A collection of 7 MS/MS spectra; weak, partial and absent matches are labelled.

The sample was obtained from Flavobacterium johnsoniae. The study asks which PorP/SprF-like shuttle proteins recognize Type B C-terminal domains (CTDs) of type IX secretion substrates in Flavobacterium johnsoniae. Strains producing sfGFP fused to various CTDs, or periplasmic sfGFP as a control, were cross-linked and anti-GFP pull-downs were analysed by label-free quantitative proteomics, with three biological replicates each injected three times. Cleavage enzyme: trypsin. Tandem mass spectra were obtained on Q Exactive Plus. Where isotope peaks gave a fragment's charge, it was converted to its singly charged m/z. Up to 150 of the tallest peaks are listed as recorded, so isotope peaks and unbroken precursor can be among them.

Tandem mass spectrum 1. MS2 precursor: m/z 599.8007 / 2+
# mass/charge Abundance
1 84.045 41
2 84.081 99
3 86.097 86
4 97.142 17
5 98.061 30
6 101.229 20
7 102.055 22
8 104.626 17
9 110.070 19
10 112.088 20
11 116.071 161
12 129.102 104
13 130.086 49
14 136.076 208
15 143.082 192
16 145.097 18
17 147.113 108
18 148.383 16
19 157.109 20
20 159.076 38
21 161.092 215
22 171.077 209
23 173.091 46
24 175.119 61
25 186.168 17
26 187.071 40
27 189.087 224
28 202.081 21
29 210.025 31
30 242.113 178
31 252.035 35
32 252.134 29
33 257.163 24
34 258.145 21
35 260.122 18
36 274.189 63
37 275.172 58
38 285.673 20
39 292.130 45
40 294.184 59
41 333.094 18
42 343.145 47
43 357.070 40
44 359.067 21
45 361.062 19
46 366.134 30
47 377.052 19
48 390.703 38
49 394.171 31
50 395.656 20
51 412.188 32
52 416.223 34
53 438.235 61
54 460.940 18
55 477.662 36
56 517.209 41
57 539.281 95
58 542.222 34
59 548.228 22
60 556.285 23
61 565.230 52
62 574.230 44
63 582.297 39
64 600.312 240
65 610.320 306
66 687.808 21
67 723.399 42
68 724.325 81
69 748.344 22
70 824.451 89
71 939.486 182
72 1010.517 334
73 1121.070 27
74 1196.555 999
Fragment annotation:
y1 +K	147.113
y2 +Q	275.172
y3 +Y	438.235
y4 +T	539.281
y5 +A	610.320
y6 +I	723.399
y7 +T	824.451
y8 +S[Formyl]	939.486
y9 +A	1010.517
y10²⁺ +T	556.285
b2 +ST	189.087
b3 +A	260.122
y1-H2O	129.102
y1-NH3	130.086
y2-H2O	257.163
y2-NH3	258.145
b2-H2O	171.077
b3-H2O	242.113
a2	161.092
internal TA-CO	145.097
internal AS[Formyl]-CO	159.076
internal TA	173.091
internal AS[Formyl]	187.071
internal YQ	292.130
immonium Q-NH3	84.045
immonium K-NH3	84.081
immonium L/I	86.097
immonium Y	136.076
Best candidate: STAS[Formyl]TIATYQK - 90%
Cleavages seen: 10 of 10 | Protein match: TonB-dependent Receptor Plug Domain (SAMN05444388_10978, A0A1M5S0F2)

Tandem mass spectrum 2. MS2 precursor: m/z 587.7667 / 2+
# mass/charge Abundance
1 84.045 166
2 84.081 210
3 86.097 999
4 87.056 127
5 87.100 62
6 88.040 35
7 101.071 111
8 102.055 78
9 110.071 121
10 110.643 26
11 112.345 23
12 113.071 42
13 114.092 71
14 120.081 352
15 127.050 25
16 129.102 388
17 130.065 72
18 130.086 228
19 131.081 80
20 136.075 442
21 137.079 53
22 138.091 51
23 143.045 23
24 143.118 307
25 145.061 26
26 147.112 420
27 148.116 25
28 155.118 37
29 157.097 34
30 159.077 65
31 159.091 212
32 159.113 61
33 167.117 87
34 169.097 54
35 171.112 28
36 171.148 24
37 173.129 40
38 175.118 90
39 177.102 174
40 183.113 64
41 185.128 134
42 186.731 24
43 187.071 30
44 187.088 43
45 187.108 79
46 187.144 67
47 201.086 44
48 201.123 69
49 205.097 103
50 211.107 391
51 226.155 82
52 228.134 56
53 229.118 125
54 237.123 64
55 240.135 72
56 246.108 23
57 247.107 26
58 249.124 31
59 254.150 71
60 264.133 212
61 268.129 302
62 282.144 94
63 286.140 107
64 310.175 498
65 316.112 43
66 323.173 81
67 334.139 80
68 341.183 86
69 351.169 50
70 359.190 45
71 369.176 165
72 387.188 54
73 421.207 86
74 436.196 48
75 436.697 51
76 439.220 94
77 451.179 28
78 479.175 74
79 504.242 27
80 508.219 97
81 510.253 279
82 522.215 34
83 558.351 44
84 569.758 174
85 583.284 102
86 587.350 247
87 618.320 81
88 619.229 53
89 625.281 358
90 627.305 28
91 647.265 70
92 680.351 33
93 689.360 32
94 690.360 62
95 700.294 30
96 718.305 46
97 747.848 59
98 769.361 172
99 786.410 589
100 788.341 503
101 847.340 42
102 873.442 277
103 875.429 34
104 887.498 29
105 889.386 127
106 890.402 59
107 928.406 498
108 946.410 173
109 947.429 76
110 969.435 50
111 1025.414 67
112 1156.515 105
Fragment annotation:
y1 +K	147.112
y2 +Y	310.175
y3 +E	439.220
y4 +A	510.253
y5 +D	625.281
y6 +Y	788.341
y7 +T	889.386
y8 +G	946.410
b2 +[Formyl]-LS	229.118
b3 +G	286.140
b4 +T	387.188
y1-H2O	129.102
y1-NH3	130.086
y3-H2O	421.207
y7-H2O²⁺	436.196
y8-H2O	928.406
y9-H2O²⁺	508.219
b2-H2O	211.107
b3-H2O	268.129
b4-H2O	369.176
b6-H2O	647.265
b7-H2O	718.305
b8-H2O	847.340
a1	114.092
a2	201.123
a4	359.190
internal SG-H2O	127.050
internal GT-CO	131.081
internal SG	145.061
internal GT	159.077
internal DA	187.071
internal AE	201.086
internal SGT	246.108
internal DAE	316.112
internal TYDA	451.179
internal YDAE	479.175
immonium E-H2O	84.045
immonium K-NH3	84.081
immonium L/I	86.097
immonium D	88.040
immonium E	102.055
immonium Y	136.075
immonium L/I+i	87.100
immonium Y+i	137.079
y1+i	148.116
y7-H2O²⁺+i	436.697
Best candidate: [Formyl]-LSGTYDAEYK - 80%; or LS[Formyl]GTYDAEYK - 10%
The doubt is over which residue is modified.

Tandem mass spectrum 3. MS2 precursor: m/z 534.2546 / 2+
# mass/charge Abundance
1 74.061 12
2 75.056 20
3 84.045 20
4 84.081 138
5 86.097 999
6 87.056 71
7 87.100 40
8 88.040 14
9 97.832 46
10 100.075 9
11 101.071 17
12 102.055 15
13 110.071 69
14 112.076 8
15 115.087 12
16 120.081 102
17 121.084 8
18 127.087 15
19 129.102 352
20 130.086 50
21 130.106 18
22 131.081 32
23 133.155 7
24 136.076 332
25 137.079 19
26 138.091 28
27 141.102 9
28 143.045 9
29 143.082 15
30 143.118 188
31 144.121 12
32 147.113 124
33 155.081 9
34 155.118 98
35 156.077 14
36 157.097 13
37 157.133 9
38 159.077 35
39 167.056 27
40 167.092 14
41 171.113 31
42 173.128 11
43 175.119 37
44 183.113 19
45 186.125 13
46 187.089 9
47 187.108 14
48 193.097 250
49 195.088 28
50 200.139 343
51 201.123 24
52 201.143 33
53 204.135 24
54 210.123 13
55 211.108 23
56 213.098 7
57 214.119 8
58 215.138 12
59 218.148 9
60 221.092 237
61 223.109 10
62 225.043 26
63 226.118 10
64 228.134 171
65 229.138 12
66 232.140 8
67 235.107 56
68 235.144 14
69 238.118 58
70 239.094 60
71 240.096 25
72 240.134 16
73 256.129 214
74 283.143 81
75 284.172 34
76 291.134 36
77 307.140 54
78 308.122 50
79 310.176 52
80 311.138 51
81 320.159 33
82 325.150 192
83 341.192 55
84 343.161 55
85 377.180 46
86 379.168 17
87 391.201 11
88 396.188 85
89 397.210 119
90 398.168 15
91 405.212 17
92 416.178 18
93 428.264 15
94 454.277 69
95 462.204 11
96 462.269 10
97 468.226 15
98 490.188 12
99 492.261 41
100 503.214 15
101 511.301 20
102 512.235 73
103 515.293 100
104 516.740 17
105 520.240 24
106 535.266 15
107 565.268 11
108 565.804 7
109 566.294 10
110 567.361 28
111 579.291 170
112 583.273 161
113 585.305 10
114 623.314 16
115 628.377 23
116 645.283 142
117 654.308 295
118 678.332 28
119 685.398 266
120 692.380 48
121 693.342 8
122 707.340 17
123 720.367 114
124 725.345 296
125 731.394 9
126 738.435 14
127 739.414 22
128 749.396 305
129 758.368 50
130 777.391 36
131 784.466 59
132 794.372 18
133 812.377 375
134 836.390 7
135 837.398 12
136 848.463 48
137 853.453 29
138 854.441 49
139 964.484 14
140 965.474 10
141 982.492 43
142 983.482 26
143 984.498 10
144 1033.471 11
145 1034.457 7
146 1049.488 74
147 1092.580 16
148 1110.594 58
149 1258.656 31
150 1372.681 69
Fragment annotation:
y1 +K	147.113
y2 +Y	310.176
y3 +S	397.210
y4 +D	512.235
y5 +A	583.273
y6 +A	654.308
y7 +A	725.345
y8 +S	812.377
b1 +[Formyl]-N	143.045
b2 +L	256.129
b3 +S	343.161
y1-H2O	129.102
y1-NH3	130.086
y7-H2O	707.340
y8-H2O	794.372
b2-H2O	238.118
b3-H2O	325.150
b4-H2O	396.188
a2	228.134
internal AA-CO	115.087
internal SA-CO	131.081
internal AA	143.082
internal SA	159.077
internal LS-CO	173.128
internal LS-H2O	183.113
internal LS	201.123
internal AAA	214.119
immonium K-NH3	84.081
immonium L/I	86.097
immonium N	87.056
immonium D	88.040
immonium Y	136.076
immonium L/I+i	87.100
y1-H2O+i	130.106
immonium Y+i	137.079
a2+i	229.138
Best candidate: [Formyl]-NLSAAADSYK - 85%; or something else - 15%
Cleavages seen: 9 of 9 | Protein match: Tetratricopeptide repeat-containing protein (SAMN05444388_105333, A0A1M5PDG3)

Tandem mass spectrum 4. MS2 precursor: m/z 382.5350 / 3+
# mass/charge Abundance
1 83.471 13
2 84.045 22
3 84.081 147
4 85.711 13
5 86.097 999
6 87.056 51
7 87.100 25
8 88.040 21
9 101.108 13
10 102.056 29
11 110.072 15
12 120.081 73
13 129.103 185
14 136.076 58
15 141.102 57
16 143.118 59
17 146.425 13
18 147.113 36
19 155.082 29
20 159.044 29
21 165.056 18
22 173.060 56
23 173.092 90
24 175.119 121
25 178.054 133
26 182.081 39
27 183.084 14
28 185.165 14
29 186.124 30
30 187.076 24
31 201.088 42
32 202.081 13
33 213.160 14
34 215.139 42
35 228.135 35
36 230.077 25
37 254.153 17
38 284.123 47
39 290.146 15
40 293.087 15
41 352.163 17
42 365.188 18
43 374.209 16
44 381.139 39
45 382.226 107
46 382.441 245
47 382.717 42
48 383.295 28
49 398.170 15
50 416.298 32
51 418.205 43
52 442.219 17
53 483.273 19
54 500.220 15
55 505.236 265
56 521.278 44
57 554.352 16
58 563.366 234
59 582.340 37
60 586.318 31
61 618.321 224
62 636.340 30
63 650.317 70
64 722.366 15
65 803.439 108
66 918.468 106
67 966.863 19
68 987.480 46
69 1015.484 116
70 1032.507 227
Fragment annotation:
y1 +R	175.119
y2 +D	290.146
y3 +Q	418.205
y4 +S	505.236
y5 +L	618.321
y6 +K[Carbamidomethyl]	803.439
y7 +D	918.468
y8 +N	1032.507
b2 +IN	228.135
y8-NH3	1015.484
internal ND-CO	202.081
internal ND	230.077
immonium Q-NH3	84.045
immonium L/I	86.097
immonium N	87.056
immonium D	88.040
immonium L/I+i	87.100
Best candidate: INDK[Carbamidomethyl]LSQDR - 45%; or IND[Carbamidomethyl]KLSQDR - 30%; or something else - 25%
The doubt is over which residue is modified.

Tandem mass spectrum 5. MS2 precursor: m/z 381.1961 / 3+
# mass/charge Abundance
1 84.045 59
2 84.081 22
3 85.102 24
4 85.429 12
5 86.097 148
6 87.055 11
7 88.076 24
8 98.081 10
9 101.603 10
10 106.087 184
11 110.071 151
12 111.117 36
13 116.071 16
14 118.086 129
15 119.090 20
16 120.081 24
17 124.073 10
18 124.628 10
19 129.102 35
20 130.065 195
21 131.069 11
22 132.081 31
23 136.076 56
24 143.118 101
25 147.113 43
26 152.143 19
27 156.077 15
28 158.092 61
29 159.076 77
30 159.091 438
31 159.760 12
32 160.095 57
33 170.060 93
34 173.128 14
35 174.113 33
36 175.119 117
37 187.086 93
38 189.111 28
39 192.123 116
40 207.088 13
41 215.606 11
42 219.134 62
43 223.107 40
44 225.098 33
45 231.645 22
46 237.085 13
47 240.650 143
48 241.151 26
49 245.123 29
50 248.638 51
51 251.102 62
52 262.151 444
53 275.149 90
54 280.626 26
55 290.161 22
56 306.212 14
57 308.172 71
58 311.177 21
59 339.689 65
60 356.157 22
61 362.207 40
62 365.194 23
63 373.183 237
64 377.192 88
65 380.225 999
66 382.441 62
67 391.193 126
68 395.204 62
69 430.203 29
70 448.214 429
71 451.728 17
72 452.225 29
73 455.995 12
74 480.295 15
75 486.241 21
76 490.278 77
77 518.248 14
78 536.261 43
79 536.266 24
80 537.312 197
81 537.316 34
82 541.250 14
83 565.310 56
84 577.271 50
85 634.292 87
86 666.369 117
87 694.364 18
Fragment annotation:
y1 +R	175.119
y2 +S	262.151
y3 +E[Carbamidomethyl]	448.214
y4 +W	634.292
y7²⁺ +HSL	486.241
b3 +GIH	308.172
b4 +S	395.204
b6 +LW	694.364
y1-NH3	158.092
y2-NH3	245.123
y3-H2O	430.203
y3-H2O²⁺	215.606
b3-H2O	290.161
b4-H2O	377.192
b5-H2O	490.278
a2	143.118
a6	666.369
internal HS-H2O	207.088
internal HS	225.098
immonium L/I	86.097
immonium H	110.071
immonium W	159.091
immonium W+i	160.095
Best candidate: GIHSLWE[Carbamidomethyl]SR - 75%; or something else - 25%

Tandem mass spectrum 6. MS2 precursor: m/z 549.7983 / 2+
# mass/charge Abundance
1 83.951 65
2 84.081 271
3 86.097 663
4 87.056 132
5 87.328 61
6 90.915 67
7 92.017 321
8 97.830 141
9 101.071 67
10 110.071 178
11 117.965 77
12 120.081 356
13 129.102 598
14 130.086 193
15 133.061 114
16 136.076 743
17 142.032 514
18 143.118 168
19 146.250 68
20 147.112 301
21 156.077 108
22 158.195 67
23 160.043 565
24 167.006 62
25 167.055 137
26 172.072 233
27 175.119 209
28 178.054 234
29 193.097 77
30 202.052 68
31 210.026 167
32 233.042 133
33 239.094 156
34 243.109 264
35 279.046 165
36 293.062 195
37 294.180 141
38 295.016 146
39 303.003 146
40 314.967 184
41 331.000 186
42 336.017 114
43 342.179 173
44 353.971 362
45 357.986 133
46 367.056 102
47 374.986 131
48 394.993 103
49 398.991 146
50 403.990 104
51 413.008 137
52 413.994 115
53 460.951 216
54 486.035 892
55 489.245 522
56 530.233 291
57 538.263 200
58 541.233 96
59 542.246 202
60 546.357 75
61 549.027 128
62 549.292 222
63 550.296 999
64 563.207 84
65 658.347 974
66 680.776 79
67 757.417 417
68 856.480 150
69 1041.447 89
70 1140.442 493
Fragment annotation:
y1 +R	175.119
y6	658.347
y7 +V	757.417
y8 +V	856.480
b2 +GN	172.072
b3 +A	243.109
b4 +V	342.179
immonium L/I	86.097
immonium N	87.056
Best candidate: GNAVVPLTGS[Formyl]R - 60%; or GNAVVPLT[Formyl]GSR - 30%
The doubt is over which residue is modified.
Protein match: Peptidase M1 membrane alanine aminopeptidase domain-containing protein (SAMN05444388_104142, A0A1M5MDU4)

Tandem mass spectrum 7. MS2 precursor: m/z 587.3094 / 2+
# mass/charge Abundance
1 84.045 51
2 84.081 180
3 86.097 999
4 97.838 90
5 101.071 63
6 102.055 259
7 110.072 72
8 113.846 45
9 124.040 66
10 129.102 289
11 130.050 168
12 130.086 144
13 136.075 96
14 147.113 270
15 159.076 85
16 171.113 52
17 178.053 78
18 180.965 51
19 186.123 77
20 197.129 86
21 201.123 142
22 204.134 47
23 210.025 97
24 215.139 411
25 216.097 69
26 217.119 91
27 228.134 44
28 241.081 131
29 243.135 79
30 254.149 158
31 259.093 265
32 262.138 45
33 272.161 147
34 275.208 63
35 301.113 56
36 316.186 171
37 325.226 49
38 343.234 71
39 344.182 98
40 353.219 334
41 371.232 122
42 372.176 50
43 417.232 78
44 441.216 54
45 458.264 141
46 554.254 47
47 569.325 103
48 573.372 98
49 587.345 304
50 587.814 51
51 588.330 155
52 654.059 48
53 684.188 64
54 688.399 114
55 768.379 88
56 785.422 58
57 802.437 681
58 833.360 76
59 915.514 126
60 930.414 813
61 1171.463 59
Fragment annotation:
y1 +K	147.113
y2 +K	275.208
y5 +ANL	573.372
y6 +D	688.399
y7 +N	802.437
y8²⁺ +I	458.264
b1 +[Formyl]-T	130.050
b2 +E	259.093
b3 +I	372.176
y1-H2O	129.102
y1-NH3	130.086
y7-NH3	785.422
b2-H2O	241.081
a1	102.055
a3	344.182
internal EI-CO	215.139
internal IN	228.134
internal EI	243.135
internal NDA	301.113
immonium E-H2O	84.045
immonium K-NH3	84.081
immonium L/I	86.097
Best candidate: [Formyl]-TEINDANLKK - 75%; or T[Formyl]EINDANLKK - 10%
The doubt is over which residue is modified.